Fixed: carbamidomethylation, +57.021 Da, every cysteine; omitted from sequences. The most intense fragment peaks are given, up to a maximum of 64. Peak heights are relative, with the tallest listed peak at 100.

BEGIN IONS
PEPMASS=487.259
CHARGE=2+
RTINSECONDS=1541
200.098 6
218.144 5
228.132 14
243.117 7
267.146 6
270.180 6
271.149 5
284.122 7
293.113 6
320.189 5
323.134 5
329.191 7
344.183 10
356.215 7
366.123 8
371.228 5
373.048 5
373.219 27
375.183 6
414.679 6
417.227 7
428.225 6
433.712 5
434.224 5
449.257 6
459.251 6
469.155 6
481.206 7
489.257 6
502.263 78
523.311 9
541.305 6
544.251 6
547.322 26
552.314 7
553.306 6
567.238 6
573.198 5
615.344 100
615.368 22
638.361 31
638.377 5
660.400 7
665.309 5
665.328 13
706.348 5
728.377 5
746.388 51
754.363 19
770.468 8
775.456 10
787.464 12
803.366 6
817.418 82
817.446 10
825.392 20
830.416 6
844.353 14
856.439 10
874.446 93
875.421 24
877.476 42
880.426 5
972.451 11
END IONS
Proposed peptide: VGAMIETPR
Match confidence: 99%
Molecular formula: C41H72N12O13S
Bonds covered: 6 of 8
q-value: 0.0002
Order not shown by the fragments: T7-R9
Fragment ions: 373.219 = y3 +TPR | 502.263 = y4 +E | 615.344 = y5 +I | 746.388 = y6 +M | 817.418 = y7 +A | 874.446 = y8 +G | 228.132 = b3 +VGA | 243.117 = y4-NH3 2+ | 728.377 = y6-H2O | 856.439 = y8-H2O | 344.183 = int IET

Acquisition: Sample species: Caulobacter vibrioides NA1000. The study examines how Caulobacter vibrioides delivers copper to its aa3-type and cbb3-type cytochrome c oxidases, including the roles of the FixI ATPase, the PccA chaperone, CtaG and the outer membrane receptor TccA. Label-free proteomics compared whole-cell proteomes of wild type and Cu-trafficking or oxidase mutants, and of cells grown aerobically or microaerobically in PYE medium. The sample: strain: NA1000; material: whole cells. Digestion enzyme: trypsin. What were the spectra measured on? timsTOF Pro.